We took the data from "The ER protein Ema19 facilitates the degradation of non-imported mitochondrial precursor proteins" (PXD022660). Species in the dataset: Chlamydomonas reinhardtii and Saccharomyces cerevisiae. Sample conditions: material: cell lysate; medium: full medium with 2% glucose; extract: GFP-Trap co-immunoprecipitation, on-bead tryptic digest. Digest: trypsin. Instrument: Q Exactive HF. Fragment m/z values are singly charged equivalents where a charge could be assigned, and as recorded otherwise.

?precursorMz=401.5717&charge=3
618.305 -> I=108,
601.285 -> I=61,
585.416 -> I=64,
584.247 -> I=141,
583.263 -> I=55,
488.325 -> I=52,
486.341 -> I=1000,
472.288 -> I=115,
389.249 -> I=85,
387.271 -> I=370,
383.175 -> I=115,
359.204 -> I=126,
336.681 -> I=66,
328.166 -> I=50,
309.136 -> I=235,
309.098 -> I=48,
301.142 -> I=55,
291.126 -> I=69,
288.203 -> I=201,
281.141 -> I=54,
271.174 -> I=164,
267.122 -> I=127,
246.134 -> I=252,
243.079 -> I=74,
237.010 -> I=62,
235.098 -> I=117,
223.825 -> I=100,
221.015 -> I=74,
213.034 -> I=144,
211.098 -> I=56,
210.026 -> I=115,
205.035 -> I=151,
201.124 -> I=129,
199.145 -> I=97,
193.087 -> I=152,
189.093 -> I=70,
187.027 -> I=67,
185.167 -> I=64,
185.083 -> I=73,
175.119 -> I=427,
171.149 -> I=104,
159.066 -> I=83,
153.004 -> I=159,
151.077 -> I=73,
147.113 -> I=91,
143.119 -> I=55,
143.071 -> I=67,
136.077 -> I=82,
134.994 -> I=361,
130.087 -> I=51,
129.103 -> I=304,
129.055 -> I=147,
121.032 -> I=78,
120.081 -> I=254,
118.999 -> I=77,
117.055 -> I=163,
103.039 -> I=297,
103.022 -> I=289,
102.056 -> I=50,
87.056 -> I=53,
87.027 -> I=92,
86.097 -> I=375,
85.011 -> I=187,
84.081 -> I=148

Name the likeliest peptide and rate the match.
FKGNNGVVVLR [almost certain]

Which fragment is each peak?
175.12 = y1 | 288.20 = y2 | 387.27 = y3 | 486.34 = y4 | 585.42 = y5 | 281.14 = b5^2 | 618.31 = b6 | 271.17 = y2-NH3 | 301.14 = b6-NH3^2 | 84.08 = K-NH3 immonium | 86.10 = L/I immonium | 87.06 = N immonium | 120.08 = F immonium